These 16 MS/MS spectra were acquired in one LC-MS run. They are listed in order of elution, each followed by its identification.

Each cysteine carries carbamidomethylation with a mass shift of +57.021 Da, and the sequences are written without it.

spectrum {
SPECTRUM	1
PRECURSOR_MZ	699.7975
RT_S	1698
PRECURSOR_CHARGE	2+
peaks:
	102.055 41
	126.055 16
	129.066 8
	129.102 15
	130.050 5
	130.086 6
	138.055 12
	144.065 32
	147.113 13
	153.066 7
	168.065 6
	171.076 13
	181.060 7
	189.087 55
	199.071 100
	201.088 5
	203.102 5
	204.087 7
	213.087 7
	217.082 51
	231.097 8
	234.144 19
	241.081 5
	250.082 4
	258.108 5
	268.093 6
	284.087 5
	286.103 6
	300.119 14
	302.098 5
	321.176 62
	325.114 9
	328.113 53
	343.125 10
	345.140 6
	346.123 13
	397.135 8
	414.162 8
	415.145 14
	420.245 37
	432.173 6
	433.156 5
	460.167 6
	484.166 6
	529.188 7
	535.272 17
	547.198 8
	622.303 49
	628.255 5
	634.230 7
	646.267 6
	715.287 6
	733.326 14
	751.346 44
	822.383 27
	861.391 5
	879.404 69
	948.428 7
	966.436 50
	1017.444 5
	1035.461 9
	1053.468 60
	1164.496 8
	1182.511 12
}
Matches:
  DTESSGAESDVSSK - very high, 99%
PTMs: none
Neutral mass: 1397.580 Da
Ions assigned:
102.055 immonium E
129.066 internal GA
129.102 y1-H2O
130.086 y1-NH3
147.113 y1
189.087 a2
199.071 b2-H2O
201.088 internal AE
203.102 internal TE-CO
213.087 internal TE-H2O
217.082 b2
231.097 internal TE
234.144 y2
258.108 internal GAE
321.176 y3
328.113 b3-H2O
345.140 internal SGAE
346.123 b3
415.145 b4-H2O
420.245 y4
433.156 b4
535.272 y5
622.303 y6
751.346 y7
822.383 y8
861.391 y9-H2O
879.404 y9
948.428 y10-H2O
966.436 y10
1035.461 y11-H2O
1053.468 y11
1164.496 y12-H2O
1182.511 y12

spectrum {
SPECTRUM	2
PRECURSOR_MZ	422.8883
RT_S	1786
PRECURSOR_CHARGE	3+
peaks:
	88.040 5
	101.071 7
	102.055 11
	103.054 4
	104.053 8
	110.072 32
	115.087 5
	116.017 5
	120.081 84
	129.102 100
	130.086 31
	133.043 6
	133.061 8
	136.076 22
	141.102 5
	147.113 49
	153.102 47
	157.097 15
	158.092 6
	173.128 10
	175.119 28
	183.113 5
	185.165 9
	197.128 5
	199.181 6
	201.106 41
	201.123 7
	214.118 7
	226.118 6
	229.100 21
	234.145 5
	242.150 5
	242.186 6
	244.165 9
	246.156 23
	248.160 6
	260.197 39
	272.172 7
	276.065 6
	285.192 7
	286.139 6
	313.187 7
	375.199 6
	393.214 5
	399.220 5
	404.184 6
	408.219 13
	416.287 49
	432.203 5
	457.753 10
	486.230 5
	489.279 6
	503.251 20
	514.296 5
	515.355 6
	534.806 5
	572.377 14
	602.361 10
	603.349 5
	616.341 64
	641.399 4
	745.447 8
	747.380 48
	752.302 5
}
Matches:
  FKDCGSGVGVIK - high, 90%
PTMs: only the fixed ones
Neutral mass: 1265.643 Da
Ions assigned:
88.040 immonium D
120.081 immonium F
129.102 y1-H2O
130.086 y1-NH3
133.043 immonium C(cam)
147.113 y1
214.118 internal GVG
242.186 y2-H2O
260.197 y2
313.187 internal GVGV
416.287 y4
515.355 y5
572.377 y6
641.399 y7-H2O
752.302 b7

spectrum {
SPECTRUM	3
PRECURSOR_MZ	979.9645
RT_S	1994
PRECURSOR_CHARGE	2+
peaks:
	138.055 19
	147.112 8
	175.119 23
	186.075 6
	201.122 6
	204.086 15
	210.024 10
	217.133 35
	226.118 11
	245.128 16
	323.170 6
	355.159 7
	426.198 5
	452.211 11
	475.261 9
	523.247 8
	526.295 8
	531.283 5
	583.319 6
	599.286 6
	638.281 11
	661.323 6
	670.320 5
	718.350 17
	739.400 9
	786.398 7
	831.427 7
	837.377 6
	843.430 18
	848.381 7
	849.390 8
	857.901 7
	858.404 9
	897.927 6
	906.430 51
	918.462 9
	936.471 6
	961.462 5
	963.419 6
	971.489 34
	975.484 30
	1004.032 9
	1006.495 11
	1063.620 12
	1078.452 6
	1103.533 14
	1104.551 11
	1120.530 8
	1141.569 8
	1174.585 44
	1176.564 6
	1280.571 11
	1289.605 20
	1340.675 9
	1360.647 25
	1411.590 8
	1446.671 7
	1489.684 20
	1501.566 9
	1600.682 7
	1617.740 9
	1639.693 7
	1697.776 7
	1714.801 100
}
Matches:
  FPPQEADAQGSLGGENVSR - very high, 99%
PTMs: none
Neutral mass: 1957.914 Da
Ions assigned:
175.119 y1
201.122 internal SL
217.133 a2
226.118 internal PQ
245.128 b2
323.170 internal PPQ
355.159 internal PQE
426.198 internal PQEA
452.211 internal PPQE
475.261 y4
523.247 internal PPQEA
599.286 b5
638.281 internal PPQEAD
661.323 y6
670.320 b6
718.350 y7
831.427 y8
849.390 y17-NH3++
857.901 y17++
858.404 y17++ 13C
897.927 y18-NH3++
906.430 y18++
918.462 y9
975.484 y10
1103.533 y11
1174.585 y12
1280.571 b13-H2O
1289.605 y13
1360.647 y14
1489.684 y15
1617.740 y16
1697.776 b17
1714.801 y17

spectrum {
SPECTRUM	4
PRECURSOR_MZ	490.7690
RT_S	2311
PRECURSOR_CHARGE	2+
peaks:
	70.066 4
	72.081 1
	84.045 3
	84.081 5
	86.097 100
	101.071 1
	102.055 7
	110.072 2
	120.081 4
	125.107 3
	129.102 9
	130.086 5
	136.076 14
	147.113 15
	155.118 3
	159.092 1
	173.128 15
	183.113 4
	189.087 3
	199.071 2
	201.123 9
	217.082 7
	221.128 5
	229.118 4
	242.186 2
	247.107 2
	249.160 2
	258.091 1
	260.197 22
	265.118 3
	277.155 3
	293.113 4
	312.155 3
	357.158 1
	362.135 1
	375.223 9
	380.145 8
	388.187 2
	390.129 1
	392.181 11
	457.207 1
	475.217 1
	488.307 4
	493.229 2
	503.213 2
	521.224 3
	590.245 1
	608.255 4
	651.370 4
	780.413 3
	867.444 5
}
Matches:
  LSEYLDIK - very high, 99%
PTMs: none
Neutral mass: 979.523 Da
Ions assigned:
84.045 immonium E-H2O
84.081 immonium K-NH3
86.097 immonium L/I
102.055 immonium E
129.102 y1-H2O
130.086 y1-NH3
136.076 immonium Y
147.113 y1
173.128 a2
183.113 b2-H2O
189.087 internal SE-CO
199.071 internal SE-H2O
201.123 b2
217.082 internal SE
229.118 internal LD
242.186 y2-H2O
249.160 internal YL-CO
260.197 y2
265.118 internal EY-CO
277.155 internal YL
293.113 internal EY
312.155 b3-H2O
362.135 internal SEY-H2O
375.223 y3
380.145 internal SEY
392.181 internal YLD
475.217 b4-H2O
488.307 y4
493.229 b4
521.224 internal EYLD
651.370 y5
780.413 y6
867.444 y7

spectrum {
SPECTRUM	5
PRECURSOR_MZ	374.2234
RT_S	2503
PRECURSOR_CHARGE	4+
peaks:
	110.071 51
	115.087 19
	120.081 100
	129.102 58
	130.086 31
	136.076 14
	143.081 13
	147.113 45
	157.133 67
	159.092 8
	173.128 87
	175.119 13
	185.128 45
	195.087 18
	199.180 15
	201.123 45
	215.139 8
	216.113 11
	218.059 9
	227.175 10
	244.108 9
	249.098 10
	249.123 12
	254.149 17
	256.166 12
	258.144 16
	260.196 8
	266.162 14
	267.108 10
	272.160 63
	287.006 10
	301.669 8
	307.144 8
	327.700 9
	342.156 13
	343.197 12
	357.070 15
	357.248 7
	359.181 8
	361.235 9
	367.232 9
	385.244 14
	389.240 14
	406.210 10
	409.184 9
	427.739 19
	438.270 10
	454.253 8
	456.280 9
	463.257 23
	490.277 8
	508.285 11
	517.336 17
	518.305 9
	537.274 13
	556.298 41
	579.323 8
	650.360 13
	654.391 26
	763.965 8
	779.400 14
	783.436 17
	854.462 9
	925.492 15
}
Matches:
  SLALAIAAEHKLEK - very high, 99%
PTMs: none
Neutral mass: 1492.864 Da
Ions assigned:
110.071 immonium H
115.087 internal AA-CO
129.102 y1-H2O
130.086 y1-NH3
143.081 internal AA
147.113 y1
157.133 internal LA-CO
173.128 a2
185.128 internal LA
201.123 b2
249.098 internal EH-H2O
254.149 b3-H2O
256.166 internal ALA
258.144 y2-H2O
266.162 internal HK
267.108 internal EH
272.160 b3
327.700 y5++
357.248 a4
367.232 b4-H2O
385.244 b4
389.240 y3
409.184 internal AAEH
427.739 y7++
438.270 b5-H2O
454.253 y8-H2O++
456.280 b5
463.257 y8++
508.285 internal EHKL
517.336 y4
654.391 y5
783.436 y6
854.462 y7

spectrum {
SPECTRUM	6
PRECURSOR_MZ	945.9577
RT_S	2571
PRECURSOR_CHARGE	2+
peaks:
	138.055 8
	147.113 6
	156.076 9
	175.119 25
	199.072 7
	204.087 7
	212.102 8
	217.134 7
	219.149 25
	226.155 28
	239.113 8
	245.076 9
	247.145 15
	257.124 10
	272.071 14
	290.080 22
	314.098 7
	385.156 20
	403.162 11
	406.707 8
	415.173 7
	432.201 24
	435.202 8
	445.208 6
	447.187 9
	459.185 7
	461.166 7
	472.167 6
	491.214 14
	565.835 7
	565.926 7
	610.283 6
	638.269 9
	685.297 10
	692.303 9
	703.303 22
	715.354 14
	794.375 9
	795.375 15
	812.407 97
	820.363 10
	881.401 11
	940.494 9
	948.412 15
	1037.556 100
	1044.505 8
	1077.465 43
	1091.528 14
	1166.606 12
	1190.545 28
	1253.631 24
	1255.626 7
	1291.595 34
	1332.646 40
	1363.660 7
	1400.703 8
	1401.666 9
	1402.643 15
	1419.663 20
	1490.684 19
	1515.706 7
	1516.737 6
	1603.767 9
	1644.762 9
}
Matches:
  FVEDFSEPKPPSVPCR - very high, 99%
PTMs: only the fixed ones
Neutral mass: 1889.901 Da
Ions assigned:
175.119 y1
219.149 a2
247.145 b2
415.173 y3-NH3
432.201 y3
491.214 b4
715.354 y6
795.375 y7-NH3
812.407 y7
940.494 y8
1037.556 y9
1166.606 y10
1253.631 y11
1400.703 y12
1644.762 y14
Looks chimeric with: ECLAQTIEQQQEMER, charge 2, m/z 946.93; its peaks: b2 290.080, b3 403.162, y3 435.202, y5 692.303, b6 703.303, y6 820.363, y8 1077.465, y9 1190.545, y10 1291.595, y12 1490.684, y13 1603.767

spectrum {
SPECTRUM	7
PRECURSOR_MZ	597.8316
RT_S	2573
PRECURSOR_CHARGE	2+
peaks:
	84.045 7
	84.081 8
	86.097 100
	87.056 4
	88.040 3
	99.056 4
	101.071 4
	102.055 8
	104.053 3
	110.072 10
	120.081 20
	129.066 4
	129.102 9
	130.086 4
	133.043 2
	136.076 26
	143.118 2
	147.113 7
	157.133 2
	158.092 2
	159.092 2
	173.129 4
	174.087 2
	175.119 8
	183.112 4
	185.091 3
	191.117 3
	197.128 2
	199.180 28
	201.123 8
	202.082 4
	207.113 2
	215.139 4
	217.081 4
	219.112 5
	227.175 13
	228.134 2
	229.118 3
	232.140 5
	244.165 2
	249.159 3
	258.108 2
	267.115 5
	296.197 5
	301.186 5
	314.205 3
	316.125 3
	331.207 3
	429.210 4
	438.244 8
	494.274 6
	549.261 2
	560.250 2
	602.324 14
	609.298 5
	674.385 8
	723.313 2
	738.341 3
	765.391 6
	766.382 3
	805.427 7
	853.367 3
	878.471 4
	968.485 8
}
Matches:
  ILYMSNNLVK - high, 90%
PTMs: none
Neutral mass: 1193.649 Da
Ions assigned:
84.081 immonium K-NH3
86.097 immonium L/I
87.056 immonium N
104.053 immonium M
129.102 y1-H2O
130.086 y1-NH3
136.076 immonium Y
147.113 y1
174.087 internal SN-CO
199.180 a2
202.082 internal SN
227.175 b2
228.134 internal NL
316.125 internal SNN
429.210 internal SNNL
674.385 y6
805.427 y7
968.485 y8

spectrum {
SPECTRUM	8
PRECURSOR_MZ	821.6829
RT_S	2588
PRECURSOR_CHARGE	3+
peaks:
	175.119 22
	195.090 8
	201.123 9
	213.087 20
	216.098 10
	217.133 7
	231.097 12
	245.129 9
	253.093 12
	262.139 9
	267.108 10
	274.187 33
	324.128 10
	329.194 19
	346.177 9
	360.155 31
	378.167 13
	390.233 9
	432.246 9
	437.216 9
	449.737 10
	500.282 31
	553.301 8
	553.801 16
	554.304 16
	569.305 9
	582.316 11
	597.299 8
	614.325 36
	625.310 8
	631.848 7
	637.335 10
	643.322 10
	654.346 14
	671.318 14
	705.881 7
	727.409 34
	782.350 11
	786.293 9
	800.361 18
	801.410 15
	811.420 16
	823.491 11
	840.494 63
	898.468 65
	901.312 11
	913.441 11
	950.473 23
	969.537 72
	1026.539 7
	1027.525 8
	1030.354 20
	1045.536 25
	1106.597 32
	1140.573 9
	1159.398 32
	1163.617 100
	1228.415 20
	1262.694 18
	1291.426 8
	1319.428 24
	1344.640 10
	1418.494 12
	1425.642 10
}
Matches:
  SSEESHEDEECVFPFTYKDK - very high, 99%
PTMs: only the fixed ones
Neutral mass: 2462.027 Da
Ions assigned:
262.139 y2
346.177 internal PFT
390.233 y3
449.737 y7++
553.301 y4
637.335 internal PFTYK
654.346 y5
786.293 b7
801.410 y6
898.468 y7
901.312 b8
1027.525 y8-H2O
1030.354 b9
1045.536 y8
1159.398 b10
1291.426 a11
1319.428 b11
1418.494 b12
Looks chimeric with: ETFVGHELINPEVR, charge 2, m/z 820.43; its peaks: y1 175.119, b2 231.097, y2 274.187, b3 378.167, y4 500.282, y5 614.325, y6 727.409, y7 840.494, b8 913.441, y8 969.537, y9 1106.597, b10 1140.573, y10 1163.617

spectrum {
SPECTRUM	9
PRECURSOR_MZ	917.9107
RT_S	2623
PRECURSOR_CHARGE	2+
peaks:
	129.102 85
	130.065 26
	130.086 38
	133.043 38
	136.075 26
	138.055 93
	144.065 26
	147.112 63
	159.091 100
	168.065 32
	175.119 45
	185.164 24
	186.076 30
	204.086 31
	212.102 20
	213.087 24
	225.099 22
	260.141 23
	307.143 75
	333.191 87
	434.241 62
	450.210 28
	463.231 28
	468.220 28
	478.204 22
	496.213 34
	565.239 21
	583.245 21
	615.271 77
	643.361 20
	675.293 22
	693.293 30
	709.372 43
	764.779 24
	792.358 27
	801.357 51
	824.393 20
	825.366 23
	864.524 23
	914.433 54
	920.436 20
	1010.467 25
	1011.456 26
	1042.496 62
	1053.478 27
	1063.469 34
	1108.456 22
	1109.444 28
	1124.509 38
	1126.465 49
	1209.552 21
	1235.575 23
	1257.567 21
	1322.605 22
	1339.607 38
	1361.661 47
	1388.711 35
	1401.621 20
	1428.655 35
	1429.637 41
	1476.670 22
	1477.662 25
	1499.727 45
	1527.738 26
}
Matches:
  ETQHSQNWDFQTWK - very high, 99%
PTMs: none
Neutral mass: 1833.807 Da
Ions assigned:
129.102 y1-H2O
130.086 y1-NH3
147.112 y1
159.091 immonium W
213.087 b2-H2O
333.191 y2
434.241 y3
468.220 a4
478.204 b4-H2O
496.213 b4
565.239 b5-H2O
583.245 b5
693.293 b6-H2O
709.372 y5
824.393 y6
1010.467 y7
1108.456 b9-H2O
1109.444 b9-NH3
1124.509 y8
1126.465 b9
1339.607 y10
1476.670 y11
1477.662 y11 13C

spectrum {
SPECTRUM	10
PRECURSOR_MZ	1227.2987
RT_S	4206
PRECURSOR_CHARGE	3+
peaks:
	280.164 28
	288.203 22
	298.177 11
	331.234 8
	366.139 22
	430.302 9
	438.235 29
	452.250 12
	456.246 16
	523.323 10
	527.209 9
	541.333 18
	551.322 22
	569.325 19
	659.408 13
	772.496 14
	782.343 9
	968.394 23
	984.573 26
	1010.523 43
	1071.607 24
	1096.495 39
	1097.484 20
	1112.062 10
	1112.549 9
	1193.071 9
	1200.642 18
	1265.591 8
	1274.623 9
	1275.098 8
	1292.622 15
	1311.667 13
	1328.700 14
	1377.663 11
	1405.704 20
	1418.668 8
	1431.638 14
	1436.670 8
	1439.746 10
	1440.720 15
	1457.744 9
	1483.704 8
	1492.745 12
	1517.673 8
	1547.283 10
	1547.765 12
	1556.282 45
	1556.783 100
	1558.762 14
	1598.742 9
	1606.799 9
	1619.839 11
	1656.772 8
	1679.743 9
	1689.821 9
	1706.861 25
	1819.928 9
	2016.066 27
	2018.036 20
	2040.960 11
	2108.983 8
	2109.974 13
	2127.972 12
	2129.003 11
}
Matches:
  TGIPTVPPSSYSYGEKPVISYQQESPDLTQVALK - high, 90%
PTMs: none
Neutral mass: 3678.874 Da
Ions assigned:
280.164 internal PTV-H2O
298.177 internal PTV
331.234 y3
430.302 y4
452.250 b5-H2O
541.333 y5-NH3
551.322 b6-H2O
569.325 b6
659.408 y6
772.496 y7
984.573 y9
1071.607 y10
1112.549 b21++
1200.642 y11
1311.667 y12-NH3
1328.700 y12
1439.746 y13-NH3
1547.283 y28-H2O++
1547.765 y28-NH3++
1556.282 y28++
1556.783 y28++ 13C
1619.839 y14
1689.821 y15-NH3
1706.861 y15
1819.928 y16
2016.066 y18

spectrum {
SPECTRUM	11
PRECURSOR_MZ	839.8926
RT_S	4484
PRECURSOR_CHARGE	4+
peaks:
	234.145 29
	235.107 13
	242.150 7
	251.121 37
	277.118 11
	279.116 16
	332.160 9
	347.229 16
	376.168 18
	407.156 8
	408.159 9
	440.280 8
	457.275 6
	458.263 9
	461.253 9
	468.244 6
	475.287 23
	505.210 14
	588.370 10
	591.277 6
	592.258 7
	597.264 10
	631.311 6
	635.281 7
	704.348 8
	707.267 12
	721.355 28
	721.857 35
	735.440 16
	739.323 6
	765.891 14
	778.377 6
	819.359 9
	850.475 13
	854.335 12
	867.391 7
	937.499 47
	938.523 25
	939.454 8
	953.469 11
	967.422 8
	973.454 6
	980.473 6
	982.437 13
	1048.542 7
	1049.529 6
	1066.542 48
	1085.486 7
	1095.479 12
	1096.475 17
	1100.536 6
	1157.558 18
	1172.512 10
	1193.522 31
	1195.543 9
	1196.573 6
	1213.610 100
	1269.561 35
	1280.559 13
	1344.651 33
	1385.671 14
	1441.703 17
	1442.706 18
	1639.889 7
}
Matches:
  KHETCTKIGSIFGAWCSLSPNYDQDGAWK - high, 90%
PTMs: only the fixed ones
Neutral mass: 3355.541 Da
Ions assigned:
407.156 internal YDQ
461.253 y4
468.244 b12+++
597.264 y10++
704.348 y6
721.355 b13-H2O++
721.857 b13-NH3++
739.323 b6-H2O
765.891 b14++
819.359 y7
973.454 b17-H2O++
982.437 y8
1096.475 y9
1193.522 y10
1280.559 y11
1385.671 b12-NH3
1442.706 b13-NH3
Looks chimeric with: YAPMFESDFIQISK, charge 2, m/z 838.41; its peaks: y2 234.145, b2 235.107, b3 332.160, y3 347.229, y4 475.287, y5 588.370, y6 735.440, y7 850.475, y8 937.499, y9 1066.542, y10 1213.610, y11 1344.651, y12 1441.703

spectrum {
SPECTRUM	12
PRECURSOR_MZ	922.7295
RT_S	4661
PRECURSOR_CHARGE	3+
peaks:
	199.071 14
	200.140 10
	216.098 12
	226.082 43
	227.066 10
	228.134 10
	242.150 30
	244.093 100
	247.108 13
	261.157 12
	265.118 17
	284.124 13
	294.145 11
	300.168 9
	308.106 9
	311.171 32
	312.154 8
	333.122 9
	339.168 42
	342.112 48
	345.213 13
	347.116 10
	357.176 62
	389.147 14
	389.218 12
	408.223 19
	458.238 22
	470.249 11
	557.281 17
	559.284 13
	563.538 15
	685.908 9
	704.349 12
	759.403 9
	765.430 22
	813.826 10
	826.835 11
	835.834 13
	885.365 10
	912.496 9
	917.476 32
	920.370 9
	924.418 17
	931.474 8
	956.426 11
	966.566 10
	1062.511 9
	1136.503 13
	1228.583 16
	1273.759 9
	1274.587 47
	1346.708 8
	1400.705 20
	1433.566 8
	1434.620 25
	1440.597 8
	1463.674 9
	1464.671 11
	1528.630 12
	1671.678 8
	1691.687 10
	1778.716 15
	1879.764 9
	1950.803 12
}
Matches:
  ENLLWCATSYNYDRDHTWVYC - high, 90%
PTMs: only the fixed ones
Neutral mass: 2765.167 Da
Ions assigned:
216.098 a2
226.082 b2-H2O
227.066 b2-NH3
244.093 b2
333.122 internal CAT
339.168 b3-H2O
342.112 y2
357.176 b3
1136.503 y8
1528.630 y11
1691.687 y12
1778.716 y13
1879.764 y14
1950.803 y15

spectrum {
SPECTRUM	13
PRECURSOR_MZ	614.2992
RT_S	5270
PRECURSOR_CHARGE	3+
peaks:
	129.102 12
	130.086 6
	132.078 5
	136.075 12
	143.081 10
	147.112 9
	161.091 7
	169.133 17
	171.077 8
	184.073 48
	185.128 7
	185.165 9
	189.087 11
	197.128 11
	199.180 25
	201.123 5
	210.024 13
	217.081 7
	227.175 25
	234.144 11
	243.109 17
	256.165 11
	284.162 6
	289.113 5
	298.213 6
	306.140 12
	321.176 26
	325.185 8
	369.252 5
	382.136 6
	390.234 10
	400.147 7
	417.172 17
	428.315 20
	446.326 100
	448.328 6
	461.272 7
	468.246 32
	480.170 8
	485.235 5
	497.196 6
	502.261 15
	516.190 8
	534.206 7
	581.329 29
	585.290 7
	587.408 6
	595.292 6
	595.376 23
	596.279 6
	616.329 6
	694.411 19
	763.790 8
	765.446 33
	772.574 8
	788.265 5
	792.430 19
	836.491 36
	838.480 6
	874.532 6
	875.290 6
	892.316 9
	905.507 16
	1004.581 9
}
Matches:
  STDTEEDNIAALLFSSK - very high, 99%
PTMs: none
Neutral mass: 1839.876 Da
Ions assigned:
129.102 y1-H2O
130.086 y1-NH3
147.112 y1
161.091 y3++
171.077 b2-H2O
189.087 b2
234.144 y2
256.165 internal IAA
298.213 internal ALL
321.176 y3
369.252 internal IAAL
461.272 internal LLFS
468.246 y4
516.190 b5-H2O
534.206 b5
581.329 y5
585.290 y16+++
694.411 y6
765.446 y7
836.491 y8
875.290 b8-NH3
892.316 b8

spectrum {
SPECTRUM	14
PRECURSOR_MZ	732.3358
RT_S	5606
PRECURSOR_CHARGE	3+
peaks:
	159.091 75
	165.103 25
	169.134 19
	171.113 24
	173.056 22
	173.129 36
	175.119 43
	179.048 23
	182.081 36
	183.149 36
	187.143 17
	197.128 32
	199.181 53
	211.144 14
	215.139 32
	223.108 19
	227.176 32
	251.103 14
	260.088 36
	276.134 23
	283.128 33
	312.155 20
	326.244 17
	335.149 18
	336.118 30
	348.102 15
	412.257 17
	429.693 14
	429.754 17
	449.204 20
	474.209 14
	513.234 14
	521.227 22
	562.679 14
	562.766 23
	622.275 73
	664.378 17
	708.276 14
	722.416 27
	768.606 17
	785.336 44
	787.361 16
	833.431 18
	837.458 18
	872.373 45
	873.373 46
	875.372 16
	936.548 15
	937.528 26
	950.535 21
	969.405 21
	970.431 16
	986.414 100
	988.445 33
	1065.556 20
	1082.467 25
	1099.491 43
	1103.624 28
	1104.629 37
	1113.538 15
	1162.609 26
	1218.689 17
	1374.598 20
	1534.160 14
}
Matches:
  DGSIDYGIFQINSYTWCR - very high, 99%
PTMs: only the fixed ones
Neutral mass: 2193.986 Da
Ions assigned:
159.091 immonium W
173.056 b2
175.119 y1
260.088 b3
335.149 y2
336.118 internal DYG
449.204 internal IDYG
521.227 y3
622.275 y4
708.276 b7
785.336 y5
872.373 y6
873.373 y6 13C
986.414 y7
1082.467 y8-NH3
1099.491 y8

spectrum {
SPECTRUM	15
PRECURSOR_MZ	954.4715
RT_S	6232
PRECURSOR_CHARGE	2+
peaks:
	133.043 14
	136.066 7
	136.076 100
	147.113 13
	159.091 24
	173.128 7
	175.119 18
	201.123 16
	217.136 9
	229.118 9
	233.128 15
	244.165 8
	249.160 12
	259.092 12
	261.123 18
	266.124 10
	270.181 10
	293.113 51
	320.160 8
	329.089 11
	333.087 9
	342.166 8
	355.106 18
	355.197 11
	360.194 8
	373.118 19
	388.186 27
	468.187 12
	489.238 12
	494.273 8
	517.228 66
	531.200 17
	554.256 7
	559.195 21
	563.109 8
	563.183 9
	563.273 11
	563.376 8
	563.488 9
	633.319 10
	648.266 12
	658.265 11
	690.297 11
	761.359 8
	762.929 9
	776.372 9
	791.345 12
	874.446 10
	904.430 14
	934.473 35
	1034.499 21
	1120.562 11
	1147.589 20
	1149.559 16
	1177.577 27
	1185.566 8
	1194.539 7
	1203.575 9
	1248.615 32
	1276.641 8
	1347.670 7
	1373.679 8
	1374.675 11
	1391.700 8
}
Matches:
  [-17.0265]-QLYEMILTYNFHQPK - very high, 99%
PTMs: cyclisation to pyroglutamate on the N-terminus
Neutral mass: 1906.928 Da
Ions assigned:
136.076 immonium Y
147.113 y1
244.165 y2
355.197 y3-NH3
360.194 a3
388.186 b3
517.228 b4
648.266 b5
761.359 b6
874.446 b7
1034.499 y8
1147.589 y9
1373.679 y11-H2O
1374.675 y11-NH3
1391.700 y11

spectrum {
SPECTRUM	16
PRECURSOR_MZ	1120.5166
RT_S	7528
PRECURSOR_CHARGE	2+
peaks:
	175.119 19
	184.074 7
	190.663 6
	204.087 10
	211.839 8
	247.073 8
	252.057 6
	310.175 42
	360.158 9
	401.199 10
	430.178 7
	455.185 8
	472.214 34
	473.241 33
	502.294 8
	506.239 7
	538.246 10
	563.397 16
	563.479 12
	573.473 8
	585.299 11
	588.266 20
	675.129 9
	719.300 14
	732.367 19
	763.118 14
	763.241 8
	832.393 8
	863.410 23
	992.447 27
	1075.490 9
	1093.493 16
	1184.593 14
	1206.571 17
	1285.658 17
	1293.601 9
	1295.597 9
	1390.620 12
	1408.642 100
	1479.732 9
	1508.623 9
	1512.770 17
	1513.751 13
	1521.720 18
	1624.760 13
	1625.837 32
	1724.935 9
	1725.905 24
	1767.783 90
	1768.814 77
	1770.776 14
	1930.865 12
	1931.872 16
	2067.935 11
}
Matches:
  AREDIFMETLSDIMDYYK - very high, 99%
PTMs: none
Neutral mass: 2239.019 Da
Ions assigned:
247.073 internal MD
310.175 y2
360.158 internal DIM
455.185 b4-NH3
472.214 b4
473.241 y3
538.246 b9-H2O++
585.299 b5
588.266 y4
719.300 y5
732.367 b6
832.393 y6
863.410 b7
992.447 b8
1075.490 b9-H2O
1093.493 b9
1206.571 b10
1293.601 b11
1390.620 b12-H2O
1408.642 b12
1521.720 b13
1767.783 b15
1768.814 y14
1930.865 b16
1931.872 b16 13C

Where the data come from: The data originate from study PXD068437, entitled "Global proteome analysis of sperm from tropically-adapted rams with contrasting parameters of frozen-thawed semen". Species sampled: Ovis aries. The sample: strain: hair sheep. The proteins were cleaved with trypsin. Spectra were acquired on Q Exactive Plus.